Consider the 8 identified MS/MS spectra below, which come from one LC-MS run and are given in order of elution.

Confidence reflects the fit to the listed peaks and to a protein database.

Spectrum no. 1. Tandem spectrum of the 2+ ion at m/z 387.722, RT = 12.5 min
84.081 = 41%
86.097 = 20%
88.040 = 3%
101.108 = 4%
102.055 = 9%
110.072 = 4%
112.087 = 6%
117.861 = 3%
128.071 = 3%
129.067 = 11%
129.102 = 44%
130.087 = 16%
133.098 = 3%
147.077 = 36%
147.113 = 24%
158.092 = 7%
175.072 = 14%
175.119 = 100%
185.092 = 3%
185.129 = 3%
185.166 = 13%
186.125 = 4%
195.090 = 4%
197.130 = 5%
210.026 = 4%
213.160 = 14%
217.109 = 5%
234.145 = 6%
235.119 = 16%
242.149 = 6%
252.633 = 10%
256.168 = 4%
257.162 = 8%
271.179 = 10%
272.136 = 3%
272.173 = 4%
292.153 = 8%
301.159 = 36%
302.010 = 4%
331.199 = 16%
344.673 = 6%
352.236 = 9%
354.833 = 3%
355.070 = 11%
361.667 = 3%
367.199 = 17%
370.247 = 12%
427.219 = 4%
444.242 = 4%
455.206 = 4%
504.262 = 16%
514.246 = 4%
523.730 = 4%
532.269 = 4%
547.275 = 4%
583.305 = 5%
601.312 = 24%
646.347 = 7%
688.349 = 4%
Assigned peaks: 147.11 y1 +K, 234.15 y2 +S, 331.20 y3 +P, 547.28 y5 +TD, 646.35 y6 +V, 444.24 b4, 129.10 y1-H2O, 130.09 y1-NH3, 427.22 b4-NH3, 101.11 a1, 84.08 immonium K-NH3, 88.04 immonium D
Top hit: KVTDPSK
Chance of being right: 0.90
Molecular formula: C33H59N9O12

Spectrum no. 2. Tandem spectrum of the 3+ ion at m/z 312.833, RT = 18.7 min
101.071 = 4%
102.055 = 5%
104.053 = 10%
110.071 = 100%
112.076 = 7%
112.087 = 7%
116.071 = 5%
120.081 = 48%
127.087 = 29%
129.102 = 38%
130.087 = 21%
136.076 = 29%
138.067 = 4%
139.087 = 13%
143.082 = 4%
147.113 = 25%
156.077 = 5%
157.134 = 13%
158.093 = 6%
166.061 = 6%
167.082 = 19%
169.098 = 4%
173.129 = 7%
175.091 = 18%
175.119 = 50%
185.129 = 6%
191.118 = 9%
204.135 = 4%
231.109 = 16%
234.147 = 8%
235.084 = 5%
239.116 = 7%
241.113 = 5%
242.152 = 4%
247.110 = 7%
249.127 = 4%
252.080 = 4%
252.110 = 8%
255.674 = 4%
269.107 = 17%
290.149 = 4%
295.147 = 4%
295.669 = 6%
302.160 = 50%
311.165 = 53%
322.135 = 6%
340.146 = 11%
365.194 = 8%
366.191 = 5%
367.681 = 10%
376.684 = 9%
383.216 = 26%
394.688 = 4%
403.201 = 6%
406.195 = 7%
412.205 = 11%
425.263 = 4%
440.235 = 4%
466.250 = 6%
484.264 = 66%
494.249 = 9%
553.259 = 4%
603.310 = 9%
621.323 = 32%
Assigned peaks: 175.12 y1 +R, 383.22 y3 +AH, 484.26 y4 +T, 621.32 y5 +H, 311.17 y5(2+), 376.68 y6(2+) +M, 412.21 y7(2+) +A, 185.13 b2 +LA, 158.09 y1-NH3, 366.19 y3-NH3, 466.25 y4-H2O, 603.31 y5-H2O, 302.16 y5-H2O(2+), 367.68 y6-H2O(2+), 403.20 y7-H2O(2+), 157.13 a2, 239.12 int HT, 241.11 int MH-CO, 269.11 int MH, 340.15 int AMH, 104.05 immonium M, 110.07 immonium H, 112.09 immonium R-NH3
Top hit: LAMHTAHR
Chance of being right: 0.99
Molecular formula: C39H65N15O10S

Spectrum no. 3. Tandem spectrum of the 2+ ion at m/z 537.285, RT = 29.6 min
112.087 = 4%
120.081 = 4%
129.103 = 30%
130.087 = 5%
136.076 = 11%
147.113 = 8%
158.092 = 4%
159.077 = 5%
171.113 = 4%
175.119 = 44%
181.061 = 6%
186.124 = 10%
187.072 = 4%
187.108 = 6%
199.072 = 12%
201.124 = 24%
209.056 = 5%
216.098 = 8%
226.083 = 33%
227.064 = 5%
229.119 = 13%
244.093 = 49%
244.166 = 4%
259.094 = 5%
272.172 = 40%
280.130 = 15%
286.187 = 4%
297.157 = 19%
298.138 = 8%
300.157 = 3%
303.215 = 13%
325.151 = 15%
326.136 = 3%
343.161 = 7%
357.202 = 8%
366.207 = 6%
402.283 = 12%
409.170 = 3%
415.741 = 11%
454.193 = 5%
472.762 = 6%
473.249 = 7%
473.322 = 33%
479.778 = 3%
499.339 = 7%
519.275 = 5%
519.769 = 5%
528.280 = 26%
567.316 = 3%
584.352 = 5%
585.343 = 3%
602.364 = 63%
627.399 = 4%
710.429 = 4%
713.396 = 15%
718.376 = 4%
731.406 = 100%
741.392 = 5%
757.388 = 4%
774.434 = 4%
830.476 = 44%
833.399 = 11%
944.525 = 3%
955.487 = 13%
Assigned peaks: 175.12 y1 +R, 303.22 y2 +K, 402.28 y3 +V, 473.32 y4 +A, 602.36 y5 +E, 731.41 y6 +E, 366.21 y6(2+), 830.48 y7 +V, 415.74 y7(2+), 944.53 y8 +N, 472.76 y8(2+), 244.09 b2 +EN, 343.16 b3 +V, 158.09 y1-NH3, 286.19 y2-NH3, 584.35 y5-H2O, 585.34 y5-NH3, 713.40 y6-H2O, 357.20 y6-H2O(2+), 226.08 b2-H2O, 227.06 b2-NH3, 325.15 b3-H2O, 326.14 b3-NH3, 454.19 b4-H2O, 216.10 a2, 528.28 precursor-H2O(2+), 171.11 int AV, 201.12 int VE-CO, 229.12 int VE, 259.09 int EE, 300.16 int EAV, 112.09 immonium R-NH3
Top hit: ENVEEAVKR
Chance of being right: 0.99
Molecular formula: C44H76N14O17

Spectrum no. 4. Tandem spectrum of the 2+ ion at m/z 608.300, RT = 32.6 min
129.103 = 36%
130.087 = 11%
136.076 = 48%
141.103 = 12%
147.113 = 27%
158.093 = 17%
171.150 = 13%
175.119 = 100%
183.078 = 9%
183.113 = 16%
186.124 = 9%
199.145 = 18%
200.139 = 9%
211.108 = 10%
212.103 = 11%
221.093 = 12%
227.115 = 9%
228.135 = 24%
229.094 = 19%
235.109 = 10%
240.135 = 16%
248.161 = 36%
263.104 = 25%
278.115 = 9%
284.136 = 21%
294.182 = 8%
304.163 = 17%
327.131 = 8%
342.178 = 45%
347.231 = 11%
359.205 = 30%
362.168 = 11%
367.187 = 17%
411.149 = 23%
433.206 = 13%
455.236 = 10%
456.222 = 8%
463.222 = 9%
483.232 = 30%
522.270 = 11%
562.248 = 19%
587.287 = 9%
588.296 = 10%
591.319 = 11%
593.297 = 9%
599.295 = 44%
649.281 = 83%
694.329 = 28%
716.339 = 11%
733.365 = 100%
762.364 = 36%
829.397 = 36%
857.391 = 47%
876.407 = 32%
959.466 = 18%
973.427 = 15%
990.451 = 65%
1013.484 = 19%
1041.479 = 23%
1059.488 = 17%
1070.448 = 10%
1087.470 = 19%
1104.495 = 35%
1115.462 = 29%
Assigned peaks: 175.12 y1 +R, 359.21 y3 +PS, 522.27 y4 +Y, 733.37 y6 +PN, 367.19 y6(2+), 183.08 b2 +(-17.03)-QA, 327.13 b4 +GS, 483.23 b5 +R, 694.33 b7 +PN, 857.39 b8 +Y, 1041.48 b10 +PS, 158.09 y1-NH3, 342.18 y3-NH3, 716.34 y6-NH3, 959.47 y8-NH3, 212.10 a3, 455.24 a5, 829.40 a8, 1013.48 a10, 599.30 precursor-H2O(2+), 136.08 immonium Y
Top hit: (-17.03)-QAGSRPNYPSR
Chance of being right: 0.99
Molecular formula: C51H78N18O17

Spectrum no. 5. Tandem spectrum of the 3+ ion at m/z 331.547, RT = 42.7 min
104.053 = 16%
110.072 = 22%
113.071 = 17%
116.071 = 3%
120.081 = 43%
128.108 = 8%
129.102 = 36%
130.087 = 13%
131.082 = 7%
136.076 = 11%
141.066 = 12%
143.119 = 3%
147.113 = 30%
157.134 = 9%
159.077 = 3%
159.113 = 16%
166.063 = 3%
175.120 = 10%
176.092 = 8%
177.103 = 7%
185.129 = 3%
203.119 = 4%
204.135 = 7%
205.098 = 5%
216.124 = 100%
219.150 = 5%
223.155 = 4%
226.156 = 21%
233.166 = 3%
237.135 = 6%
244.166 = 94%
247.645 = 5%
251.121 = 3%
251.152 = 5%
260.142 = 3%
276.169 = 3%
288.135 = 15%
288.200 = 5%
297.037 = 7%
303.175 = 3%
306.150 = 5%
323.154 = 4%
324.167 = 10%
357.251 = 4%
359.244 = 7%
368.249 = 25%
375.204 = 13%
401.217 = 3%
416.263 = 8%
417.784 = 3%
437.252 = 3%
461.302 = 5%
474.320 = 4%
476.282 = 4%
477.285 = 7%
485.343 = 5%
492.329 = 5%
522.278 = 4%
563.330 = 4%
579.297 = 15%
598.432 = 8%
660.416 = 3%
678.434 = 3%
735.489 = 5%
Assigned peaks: 147.11 y1 +K, 244.17 y2 +P, 357.25 y3 +L, 485.34 y4 +K, 598.43 y5 +I, 735.49 y6 +H, 368.25 y6(2+), 417.78 y7(2+) +V, 461.30 y8(2+) +S, 159.08 b2 +AS, 129.10 y1-H2O, 130.09 y1-NH3, 226.16 y2-H2O, 141.07 b2-H2O, 131.08 a2, 324.17 int SVH, 437.25 int SVHI, 492.33 int HIKL, 110.07 immonium H
Top hit: ASVHIKLPK
Chance of being right: 0.99
Molecular formula: C46H81N13O11

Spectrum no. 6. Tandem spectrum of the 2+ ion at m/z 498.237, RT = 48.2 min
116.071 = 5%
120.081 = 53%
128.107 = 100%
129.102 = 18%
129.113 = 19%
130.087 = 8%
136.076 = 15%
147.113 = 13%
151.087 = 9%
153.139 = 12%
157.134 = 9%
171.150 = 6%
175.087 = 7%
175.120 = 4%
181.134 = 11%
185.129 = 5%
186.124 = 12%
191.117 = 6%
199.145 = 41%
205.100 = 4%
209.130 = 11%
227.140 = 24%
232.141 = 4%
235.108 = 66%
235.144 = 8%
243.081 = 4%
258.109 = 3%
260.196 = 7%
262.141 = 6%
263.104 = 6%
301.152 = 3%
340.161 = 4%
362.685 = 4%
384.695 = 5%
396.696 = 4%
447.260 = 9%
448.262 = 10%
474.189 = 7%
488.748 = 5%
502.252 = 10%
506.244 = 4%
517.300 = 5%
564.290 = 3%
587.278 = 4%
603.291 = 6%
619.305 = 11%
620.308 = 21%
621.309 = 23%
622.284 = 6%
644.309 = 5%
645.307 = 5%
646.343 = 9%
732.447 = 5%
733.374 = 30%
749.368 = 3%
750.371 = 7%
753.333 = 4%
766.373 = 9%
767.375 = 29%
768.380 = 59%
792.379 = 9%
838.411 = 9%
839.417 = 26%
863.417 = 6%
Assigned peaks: 147.11 y1 +K, 260.20 y2 +L, 517.30 y4 +EQ, 646.34 y5 +E, 733.37 y6 +S, 263.10 b2 +DF, 129.10 y1-H2O, 130.09 y1-NH3, 863.42 y7-NH3, 235.11 a2, 120.08 immonium F
Top hit: DFSEEQLK
Chance of being right: 0.98
Molecular formula: C43H66N10O17

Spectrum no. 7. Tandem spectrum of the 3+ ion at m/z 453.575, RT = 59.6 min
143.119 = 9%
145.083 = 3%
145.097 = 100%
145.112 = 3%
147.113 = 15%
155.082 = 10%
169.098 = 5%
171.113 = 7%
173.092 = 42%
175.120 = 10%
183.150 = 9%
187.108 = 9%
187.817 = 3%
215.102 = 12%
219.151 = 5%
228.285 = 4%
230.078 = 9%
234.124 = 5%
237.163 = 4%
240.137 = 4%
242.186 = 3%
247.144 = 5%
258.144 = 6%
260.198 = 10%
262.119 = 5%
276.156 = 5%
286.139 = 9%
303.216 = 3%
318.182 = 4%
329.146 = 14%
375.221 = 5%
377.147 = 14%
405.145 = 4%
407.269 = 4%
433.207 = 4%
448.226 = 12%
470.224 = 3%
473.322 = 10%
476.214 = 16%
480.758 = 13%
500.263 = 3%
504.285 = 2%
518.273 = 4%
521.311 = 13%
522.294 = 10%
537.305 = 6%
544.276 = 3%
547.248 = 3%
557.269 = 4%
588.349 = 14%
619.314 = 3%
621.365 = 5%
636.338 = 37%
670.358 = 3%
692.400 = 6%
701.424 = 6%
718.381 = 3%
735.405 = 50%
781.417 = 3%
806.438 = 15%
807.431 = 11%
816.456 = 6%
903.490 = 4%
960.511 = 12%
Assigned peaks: 175.12 y1 +R, 303.22 y2 +K, 473.32 y4 +AV, 237.16 y4(2+), 588.35 y5 +D, 701.42 y6 +I, 816.46 y7 +D, 903.49 y8 +S, 960.51 y9 +G, 480.76 y9(2+), 537.31 y10(2+) +L
Top hit: MGPLGSDIDAVKR
Chance of being right: 0.90
Molecular formula: C57H99N17O19S

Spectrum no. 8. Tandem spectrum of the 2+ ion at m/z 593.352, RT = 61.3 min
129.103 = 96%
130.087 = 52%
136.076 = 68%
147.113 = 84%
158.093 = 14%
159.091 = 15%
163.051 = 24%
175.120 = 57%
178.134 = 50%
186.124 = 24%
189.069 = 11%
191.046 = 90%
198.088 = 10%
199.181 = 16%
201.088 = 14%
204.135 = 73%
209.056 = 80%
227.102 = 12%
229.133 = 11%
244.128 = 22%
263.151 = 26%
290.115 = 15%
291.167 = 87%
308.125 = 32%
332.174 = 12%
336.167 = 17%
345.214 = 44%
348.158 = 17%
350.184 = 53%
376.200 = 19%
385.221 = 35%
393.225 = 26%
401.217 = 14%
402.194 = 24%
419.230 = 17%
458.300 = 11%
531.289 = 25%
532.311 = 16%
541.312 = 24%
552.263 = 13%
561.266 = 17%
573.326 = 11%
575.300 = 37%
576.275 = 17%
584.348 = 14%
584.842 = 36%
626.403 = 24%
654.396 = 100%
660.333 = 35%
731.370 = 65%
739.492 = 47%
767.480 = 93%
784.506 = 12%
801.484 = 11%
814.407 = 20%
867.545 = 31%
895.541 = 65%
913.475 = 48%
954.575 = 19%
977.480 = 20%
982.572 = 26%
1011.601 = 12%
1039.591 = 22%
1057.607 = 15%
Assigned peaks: 147.11 y1 +K, 204.14 y2 +G, 291.17 y3 +S, 419.23 y4 +Q, 532.31 y5 +L, 801.48 y8 +VGL, 385.22 b3 +RLD, 541.31 b5 +VG, 654.40 b6 +L, 767.48 b7 +L, 895.54 b8 +Q, 982.57 b9 +S, 1039.59 b10 +G, 129.10 y1-H2O, 130.09 y1-NH3, 186.12 y2-H2O, 401.22 y4-H2O, 626.40 a6, 867.55 a8, 954.58 a9, 1011.60 a10, 584.35 precursor-H2O(2+), 584.84 precursor-NH3(2+)
Top hit: RLDVGLLQSGK
Chance of being right: 0.99
Molecular formula: C51H92N16O16

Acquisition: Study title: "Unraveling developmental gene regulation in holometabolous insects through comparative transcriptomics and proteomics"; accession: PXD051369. Taxonomy: Bombyx mori. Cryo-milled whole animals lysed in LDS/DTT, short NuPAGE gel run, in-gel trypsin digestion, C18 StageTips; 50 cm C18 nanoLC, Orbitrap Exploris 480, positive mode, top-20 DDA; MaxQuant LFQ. Experimental condition: material: whole animal; time: pupa, day 3 post-pupation; stage: pupa. The proteins underwent trypsin digestion. Instrument = Orbitrap Exploris 480; fragmentation = HCD.